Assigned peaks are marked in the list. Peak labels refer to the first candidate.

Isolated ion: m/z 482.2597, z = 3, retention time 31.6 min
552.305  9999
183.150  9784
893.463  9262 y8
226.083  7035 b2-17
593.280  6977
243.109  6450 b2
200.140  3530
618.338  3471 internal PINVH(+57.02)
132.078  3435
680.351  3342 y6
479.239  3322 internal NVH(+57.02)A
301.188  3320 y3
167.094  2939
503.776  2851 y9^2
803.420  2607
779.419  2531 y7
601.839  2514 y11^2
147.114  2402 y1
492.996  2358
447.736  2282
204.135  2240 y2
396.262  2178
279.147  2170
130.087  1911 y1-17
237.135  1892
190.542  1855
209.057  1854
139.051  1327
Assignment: NQVPINVH(+57.02)ANPGK
Probability: 0.70
Alternative assignments: other - 0.30
Observed mass: 1443.757 Da

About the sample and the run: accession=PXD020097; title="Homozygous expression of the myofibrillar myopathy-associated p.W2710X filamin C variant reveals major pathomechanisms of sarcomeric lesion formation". Organism: Mus musculus. Experimental condition: material: soleus muscle fiber sarcoplasm, laser-microdissected; extract: tryptic digest. Enzyme: trypsin. Which instrument? Q Exactive.